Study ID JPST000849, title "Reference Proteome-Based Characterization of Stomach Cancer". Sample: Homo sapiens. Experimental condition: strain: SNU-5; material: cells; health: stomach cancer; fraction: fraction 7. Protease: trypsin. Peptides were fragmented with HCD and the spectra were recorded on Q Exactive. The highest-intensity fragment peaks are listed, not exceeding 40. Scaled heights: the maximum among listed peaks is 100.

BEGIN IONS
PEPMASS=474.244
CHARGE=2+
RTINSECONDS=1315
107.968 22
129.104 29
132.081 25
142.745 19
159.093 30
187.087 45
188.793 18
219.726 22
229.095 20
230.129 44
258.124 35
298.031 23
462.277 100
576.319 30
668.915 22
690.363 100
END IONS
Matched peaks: {"y4": 462.28, "y5": 576.32, "y6": 690.36, "b2": 258.12, "a2": 230.13, "int. NN": 229.10, "imm W": 159.09}
Potential peptides:
  AWNNPSPR(+6.02) (prob. 80%)
Observed mass: 946.473 Da